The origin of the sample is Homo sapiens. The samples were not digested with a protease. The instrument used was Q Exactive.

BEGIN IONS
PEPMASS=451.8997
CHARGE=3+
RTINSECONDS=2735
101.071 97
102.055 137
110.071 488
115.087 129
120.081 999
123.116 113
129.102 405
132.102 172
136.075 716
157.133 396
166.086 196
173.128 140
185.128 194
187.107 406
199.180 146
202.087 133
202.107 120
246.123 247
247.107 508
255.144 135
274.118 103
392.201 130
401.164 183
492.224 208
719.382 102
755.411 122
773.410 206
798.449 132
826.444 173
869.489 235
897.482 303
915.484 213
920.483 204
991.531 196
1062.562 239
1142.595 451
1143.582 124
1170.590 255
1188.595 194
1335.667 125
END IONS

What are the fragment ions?
- a_1, 101.07
- imm(H), 110.07
- imm(F), 120.08
- imm(Y), 136.08
- y_1, 166.09
- b_2-H2O, 274.12
- y_5, 773.41
- y_6, 920.48
- y_7, 991.53
- y_8, 1062.56
- b_9-H2O, 1170.59
- b_9, 1188.60

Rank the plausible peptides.
QYAAFKRWHF (prob. 0.99)

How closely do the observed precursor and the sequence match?
Calculation gives m/z 451.8999, hence an error of -0.4 ppm.